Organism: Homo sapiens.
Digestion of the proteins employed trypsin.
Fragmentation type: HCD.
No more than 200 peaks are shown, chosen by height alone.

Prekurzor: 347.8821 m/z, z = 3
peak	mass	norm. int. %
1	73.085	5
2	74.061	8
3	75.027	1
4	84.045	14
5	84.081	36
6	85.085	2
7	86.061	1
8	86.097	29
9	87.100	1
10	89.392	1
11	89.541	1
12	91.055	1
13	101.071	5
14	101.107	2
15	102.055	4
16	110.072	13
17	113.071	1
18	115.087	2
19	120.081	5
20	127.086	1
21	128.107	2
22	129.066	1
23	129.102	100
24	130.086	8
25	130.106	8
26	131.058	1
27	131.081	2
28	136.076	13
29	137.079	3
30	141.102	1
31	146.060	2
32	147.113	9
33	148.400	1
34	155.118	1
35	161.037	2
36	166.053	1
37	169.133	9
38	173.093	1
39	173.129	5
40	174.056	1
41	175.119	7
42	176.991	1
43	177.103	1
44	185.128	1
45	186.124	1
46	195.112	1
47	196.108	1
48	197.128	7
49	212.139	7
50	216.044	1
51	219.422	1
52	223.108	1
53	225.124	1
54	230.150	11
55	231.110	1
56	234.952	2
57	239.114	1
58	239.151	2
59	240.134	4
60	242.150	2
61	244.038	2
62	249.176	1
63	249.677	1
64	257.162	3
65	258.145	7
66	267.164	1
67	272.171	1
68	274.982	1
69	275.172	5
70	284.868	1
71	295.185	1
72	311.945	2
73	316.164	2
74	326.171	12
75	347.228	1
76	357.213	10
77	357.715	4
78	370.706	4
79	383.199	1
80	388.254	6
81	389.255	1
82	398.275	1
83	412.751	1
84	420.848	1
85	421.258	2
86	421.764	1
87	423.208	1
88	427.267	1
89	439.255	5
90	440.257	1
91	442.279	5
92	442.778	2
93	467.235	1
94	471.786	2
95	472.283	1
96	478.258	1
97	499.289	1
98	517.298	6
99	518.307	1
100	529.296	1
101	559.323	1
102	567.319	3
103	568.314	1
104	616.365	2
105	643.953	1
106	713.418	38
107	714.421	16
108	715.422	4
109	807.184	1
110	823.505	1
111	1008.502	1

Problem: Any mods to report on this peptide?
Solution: Yes, it bears deamidation on Q6.

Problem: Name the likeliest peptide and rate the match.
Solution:
* VTKPVQ[Deamidated]IQK	99%

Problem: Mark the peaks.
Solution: 74.061 = y1++, 84.045 = imm. Q-NH3, 84.081 = imm. K-NH3, 85.085 = imm. K-NH3 M+1, 86.097 = imm. L/I, 87.100 = imm. L/I M+1, 101.071 = imm. Q, 101.107 = imm. K, 129.102 = y1-H2O, 130.086 = y1-NH3, 130.106 = y1-H2O M+1, 147.113 = y1, 173.129 = a2, 257.162 = y2-H2O, 258.145 = y2-NH3, 275.172 = y2, 326.171 = int PVQ[Deamidated], 357.213 = y6++, 357.715 = y6++ M+1, 388.254 = y3, 389.255 = y3 M+1, 412.751 = y7-NH3++, 421.258 = y7++, 439.255 = b8-H2O++, 471.786 = y8++, 472.283 = y8++ M+1, 499.289 = y4-H2O, 517.298 = y4, 616.365 = y5, 713.418 = y6, 714.421 = y6 M+1, 715.422 = y6 M+2